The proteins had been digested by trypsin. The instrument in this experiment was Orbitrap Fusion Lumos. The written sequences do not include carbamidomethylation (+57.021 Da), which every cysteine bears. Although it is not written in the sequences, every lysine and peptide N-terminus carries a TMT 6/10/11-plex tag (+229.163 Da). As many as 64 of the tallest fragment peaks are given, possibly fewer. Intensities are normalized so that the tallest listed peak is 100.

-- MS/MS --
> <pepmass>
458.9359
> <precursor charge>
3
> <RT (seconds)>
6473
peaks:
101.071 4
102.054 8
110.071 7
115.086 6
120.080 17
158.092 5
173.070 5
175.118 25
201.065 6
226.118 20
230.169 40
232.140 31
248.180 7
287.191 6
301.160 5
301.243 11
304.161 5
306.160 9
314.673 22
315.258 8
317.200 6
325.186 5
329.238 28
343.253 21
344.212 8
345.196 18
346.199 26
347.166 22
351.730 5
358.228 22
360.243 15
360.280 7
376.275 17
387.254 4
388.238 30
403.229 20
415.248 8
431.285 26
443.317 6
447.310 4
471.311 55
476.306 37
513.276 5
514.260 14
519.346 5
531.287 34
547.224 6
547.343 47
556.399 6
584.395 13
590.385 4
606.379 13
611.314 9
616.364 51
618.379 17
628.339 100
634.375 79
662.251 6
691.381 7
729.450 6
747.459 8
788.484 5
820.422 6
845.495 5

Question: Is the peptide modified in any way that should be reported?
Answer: Nope.

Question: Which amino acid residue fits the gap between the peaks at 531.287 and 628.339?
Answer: The residue matching the gap of 97.052 is proline (P), residue mass 97.053.

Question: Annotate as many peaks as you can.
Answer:
175.118	y1 +R
304.161	y2 +E
403.229	y3 +V
531.287	y4 +Q
628.339	y5 +P
314.673	y5(2+)
329.238	b1 +V
476.306	b2 +F
547.343	b3 +A
634.375	b4 +S
747.459	b5 +L
158.092	y1-NH3
513.276	y4-H2O
514.260	y4-NH3
611.314	y5-NH3
306.160	y5-NH3(2+)
616.364	b4-H2O
729.450	b5-H2O
301.243	a1
519.346	a3
606.379	a4
226.118	internal-PQ
325.186	internal-PQV
101.071	immonium Q
102.054	immonium E
120.080	immonium F
230.169	whole tag

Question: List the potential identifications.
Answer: VFASLPQVER
Reliability: 0.99

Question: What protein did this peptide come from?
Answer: WD repeat domain 1 (WDR1, A0ABI7ZXA9), residues 8 to 17.

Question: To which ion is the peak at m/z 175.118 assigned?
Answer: The peak at m/z 175.118 belongs to y1, i.e. the last residue (R), charge 1+.

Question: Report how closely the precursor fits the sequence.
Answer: The calculated m/z comes out at 458.9363, for an error of -0.8 ppm.

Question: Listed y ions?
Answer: y1, y2, y3, y4 and y5.